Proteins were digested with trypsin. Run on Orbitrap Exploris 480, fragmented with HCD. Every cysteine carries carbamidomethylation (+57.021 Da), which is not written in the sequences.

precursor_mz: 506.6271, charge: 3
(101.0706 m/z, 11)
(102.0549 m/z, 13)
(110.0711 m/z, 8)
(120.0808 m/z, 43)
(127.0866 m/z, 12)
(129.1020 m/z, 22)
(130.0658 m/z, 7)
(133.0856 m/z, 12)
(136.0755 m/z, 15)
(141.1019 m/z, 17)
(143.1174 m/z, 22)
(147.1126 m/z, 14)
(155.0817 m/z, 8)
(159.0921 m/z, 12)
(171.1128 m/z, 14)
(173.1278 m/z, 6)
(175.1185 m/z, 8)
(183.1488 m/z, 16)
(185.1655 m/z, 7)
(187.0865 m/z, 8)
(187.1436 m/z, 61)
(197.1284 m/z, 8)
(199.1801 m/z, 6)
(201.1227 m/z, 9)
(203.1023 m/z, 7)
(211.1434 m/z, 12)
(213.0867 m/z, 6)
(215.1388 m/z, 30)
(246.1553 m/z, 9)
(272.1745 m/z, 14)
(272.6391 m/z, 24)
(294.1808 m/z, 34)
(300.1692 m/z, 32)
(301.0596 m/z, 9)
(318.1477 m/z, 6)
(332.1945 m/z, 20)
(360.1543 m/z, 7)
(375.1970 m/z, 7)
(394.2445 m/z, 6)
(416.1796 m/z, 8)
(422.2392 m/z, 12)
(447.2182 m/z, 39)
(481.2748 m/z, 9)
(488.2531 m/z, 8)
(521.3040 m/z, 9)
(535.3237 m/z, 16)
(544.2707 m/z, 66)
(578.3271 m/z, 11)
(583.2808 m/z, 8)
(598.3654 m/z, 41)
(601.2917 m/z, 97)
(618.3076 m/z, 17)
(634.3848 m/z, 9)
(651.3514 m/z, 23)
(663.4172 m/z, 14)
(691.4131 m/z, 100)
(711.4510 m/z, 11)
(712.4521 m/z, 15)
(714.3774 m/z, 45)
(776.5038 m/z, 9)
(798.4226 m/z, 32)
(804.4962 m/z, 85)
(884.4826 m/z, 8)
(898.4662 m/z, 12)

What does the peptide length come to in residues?
It contains 17 residues.

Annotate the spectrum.
691.41 = b8 | 601.29 = y7 | 804.50 = b9 | 544.27 = y6 | 714.38 = y8 | 447.22 = y5 | 272.64 = y6 2+ | 143.12 = int(GI-CO) | 129.10 = y1-H2O | 332.19 = y4 | 535.32 = b6 | 183.15 = a2 | 171.11 = int(GI) | 663.42 = a8 | 147.11 = y1 | 422.24 = b5 | 211.14 = b2 | 127.09 = int(PG-CO) | 776.50 = a9 | 521.30 = int(PPGGIV) | 634.38 = b7 | 481.27 = int(PGGIVG) | 155.08 = int(PG) | 884.48 = y10 | 213.09 = int(PN[Deamidated]) | 394.24 = a5

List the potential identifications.
  LPPGGIVGIIGPN[Deamidated]GAGK [0.98]

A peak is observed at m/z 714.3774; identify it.
The signal at m/z 714.3774 corresponds to y8, namely the last 8 residues (IGPNGAGK), charge 1+.